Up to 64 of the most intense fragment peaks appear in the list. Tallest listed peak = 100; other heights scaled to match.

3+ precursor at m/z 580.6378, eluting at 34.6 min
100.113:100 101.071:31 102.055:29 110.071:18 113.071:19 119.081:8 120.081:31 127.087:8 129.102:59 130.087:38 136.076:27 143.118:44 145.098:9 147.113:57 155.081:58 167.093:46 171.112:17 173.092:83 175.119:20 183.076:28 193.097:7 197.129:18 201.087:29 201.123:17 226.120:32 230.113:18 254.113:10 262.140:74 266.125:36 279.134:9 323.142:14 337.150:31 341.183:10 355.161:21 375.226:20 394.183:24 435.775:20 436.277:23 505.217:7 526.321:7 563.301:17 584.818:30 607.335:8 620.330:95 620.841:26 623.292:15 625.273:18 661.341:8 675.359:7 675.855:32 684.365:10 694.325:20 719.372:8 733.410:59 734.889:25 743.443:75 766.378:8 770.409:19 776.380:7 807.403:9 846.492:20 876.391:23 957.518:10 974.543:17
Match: EAATQAH[Carbamidomethyl]QILGSTIDK (probable)
PTMs: carbamidomethylation on H7
Molecular formula: C73H122N22O27
Matched intensity: 58%
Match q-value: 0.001
Protein's organism: Mus musculus
Neutral mass: 1738.892 Da
Annotated peaks: imm(Q) (101.071), a1 (102.055), imm(H) (110.071), y1-H2O (129.102), y1-NH3 (130.087), LG-CO internal (143.118), y1 (147.113), LG internal (171.112), a2 (173.092), b2-H2O (183.076), b2 (201.087), TQ internal (230.113), b3-H2O (254.113), y2 (262.140), AH[Carbamidomethyl] internal (266.125), b4-H2O (355.161), y3 (375.226), QAH[Carbamidomethyl] internal (394.183), y5 (563.301), y10^2+ (584.818), y6 (620.330), y12-H2O^2+ (675.359), y12-NH3^2+ (675.855), y12^2+ (684.365), y7 (733.410), y13^2+ (734.889), y14^2+ (770.409), y8 (846.492), b8-H2O (876.391), y9-NH3 (957.518), y9 (974.543)

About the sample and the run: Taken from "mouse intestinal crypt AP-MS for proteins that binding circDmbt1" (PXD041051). Material from Mus musculus was analysed. Experimental condition: material: intestinal crypt protein extract; treatment: circDmbt1 RNA probe pull-down; extract: biotin RNA probe pull-down eluate. Digest: trypsin. These are HCD spectra acquired on Q Exactive.